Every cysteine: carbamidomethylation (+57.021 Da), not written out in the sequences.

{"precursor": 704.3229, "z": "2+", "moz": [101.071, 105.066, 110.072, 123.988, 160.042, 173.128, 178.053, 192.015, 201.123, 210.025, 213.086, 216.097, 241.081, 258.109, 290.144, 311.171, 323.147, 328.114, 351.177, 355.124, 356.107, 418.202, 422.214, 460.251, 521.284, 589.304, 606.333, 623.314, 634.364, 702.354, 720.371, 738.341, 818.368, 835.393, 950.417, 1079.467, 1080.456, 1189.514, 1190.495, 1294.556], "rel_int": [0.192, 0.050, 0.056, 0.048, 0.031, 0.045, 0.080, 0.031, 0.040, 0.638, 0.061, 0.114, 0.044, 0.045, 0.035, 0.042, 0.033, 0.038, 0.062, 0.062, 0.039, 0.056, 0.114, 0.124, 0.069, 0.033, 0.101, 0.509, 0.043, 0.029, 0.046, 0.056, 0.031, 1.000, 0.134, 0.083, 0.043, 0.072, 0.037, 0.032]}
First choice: LSQEDPDYGIRD [99%]
Elemental formula: C59H90N16O24
Theoretical neutral mass: 1406.6314 Da
Mass error: -0.1 ppm
Intensity explained: 63%
Cleavages seen: 9 of 11
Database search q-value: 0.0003
Protein: Catalase (CAT, P04040)
Residues: 253-264
Order taken from the database: G9-I10, R11-D12
Assigned peaks: 835.393 [y7] | 623.314 [y5] | 101.071 [immonium Q] | 950.417 [y8] | 460.251 [y4] | 216.097 [int SQ] | 1079.467 [y9] | 1189.514 [y10-H2O] | 213.086 [int DP] | 418.202 [y7 2+] | 738.341 [y6] | 173.128 [a2] | 258.109 [int QE] | 311.171 [b3-H2O] | 201.123 [b2] | 328.114 [int DPD] | 1190.495 [y10-NH3] | 290.144 [y2] | 1294.556 [y11] | 818.368 [y7-NH3] | 702.354 [int PDYGIR]

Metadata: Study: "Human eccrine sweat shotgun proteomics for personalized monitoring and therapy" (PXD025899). The origin of the sample is Homo sapiens. Eccrine sweat from healthy adult volunteers, collected by a standardized pilocarpine iontophoresis method, was profiled by shotgun proteomics to build a deep reference sweat proteome. Individual samples were run in three series, each with a pooled sample analysed in narrow m/z ranges to build a library for match-between-runs. Inter-individual variability was related to sweat secretion parameters. Recorded for this sample: material: eccrine sweat; clinical group: healthy. Digestion: trypsin. The data come from Q Exactive Plus. Charge deconvolution was applied to those fragments whose charge was readable.